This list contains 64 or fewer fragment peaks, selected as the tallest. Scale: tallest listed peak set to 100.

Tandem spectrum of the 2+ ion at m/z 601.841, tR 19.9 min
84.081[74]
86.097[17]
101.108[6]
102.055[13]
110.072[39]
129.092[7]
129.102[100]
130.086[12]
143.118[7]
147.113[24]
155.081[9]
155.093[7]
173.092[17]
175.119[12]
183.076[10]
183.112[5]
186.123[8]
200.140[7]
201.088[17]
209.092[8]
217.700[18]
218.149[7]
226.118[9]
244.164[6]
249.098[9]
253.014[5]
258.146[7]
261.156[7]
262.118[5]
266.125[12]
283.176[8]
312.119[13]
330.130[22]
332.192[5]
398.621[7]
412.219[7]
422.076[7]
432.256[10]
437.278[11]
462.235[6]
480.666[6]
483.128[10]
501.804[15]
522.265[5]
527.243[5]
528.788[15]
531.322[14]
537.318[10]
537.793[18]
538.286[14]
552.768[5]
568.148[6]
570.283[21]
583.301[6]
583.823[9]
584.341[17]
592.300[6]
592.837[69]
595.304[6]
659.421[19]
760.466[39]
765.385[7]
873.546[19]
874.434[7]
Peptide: EAELTKVREK
ID confidence: secure
Calculated mass: 1201.6667 Da
Explained intensity: 60%
Bond coverage: 8 of 9
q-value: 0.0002
Source protein: Myosin-9 (Myh9, Q8VDD5)
Position in protein: 851-860
Protein's organism: Mus musculus
Annotation: 129.10: y1-H2O+ | 84.08: imm. K-NH3 | 592.84: parent-H2O++ | 760.47: y6+ | 147.11: y1+ | 330.13: b3+ | 659.42: y5+ | 873.55: y7+ | 173.09: a2+ | 201.09: b2+ | 86.10: imm. L/I | 528.79: b9++ | 501.80: y8++ | 531.32: y4+ | 102.06: a1+ | 312.12: b3-H2O+ | 130.09: y1-NH3+ | 437.28: y7++ | 183.08: b2-H2O+ | 432.26: y3+ | 537.32: y9++ | 258.15: y2-H2O+ | 101.11: imm. K

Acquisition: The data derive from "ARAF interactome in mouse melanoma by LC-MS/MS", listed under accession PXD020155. Organism(s): Mus musculus. The sample: strain: NRAS-mutated mouse melanoma cells; material: cultured melanoma cells; medium: HAM F-12 with 10% fetal bovine serum; extract: anti-ARAF immunoprecipitation, on-bead tryptic digest. Protease for the digest: trypsin. For these measurements the instrument was Q Exactive HF-X and fragmentation was done by HCD.